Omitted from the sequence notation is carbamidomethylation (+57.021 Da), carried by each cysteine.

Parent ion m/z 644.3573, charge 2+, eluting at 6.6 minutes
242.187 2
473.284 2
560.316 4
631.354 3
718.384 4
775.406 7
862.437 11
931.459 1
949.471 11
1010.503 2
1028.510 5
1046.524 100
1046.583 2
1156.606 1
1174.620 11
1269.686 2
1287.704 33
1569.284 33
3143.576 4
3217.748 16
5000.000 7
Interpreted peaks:
242.187 → b2
473.284 → y5
560.316 → y6
631.354 → y7
718.384 → y8
775.406 → y9
862.437 → y10
931.459 → y11-H2O
949.471 → y11
1028.510 → y12-H2O
1046.524 → y12
1156.606 → y13-H2O
1174.620 → y13
1287.704 → precursor
First choice: LKPSSGSASGAVAR, probability 0.99
PTMs: none
Elemental formula: C53H94N18O19
Cleavages seen: 9 of 13
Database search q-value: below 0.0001

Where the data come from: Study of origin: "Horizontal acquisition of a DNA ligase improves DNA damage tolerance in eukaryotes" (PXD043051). Organism(s): Adineta vaga. The digestion used trypsin. The data come from timsTOF Pro.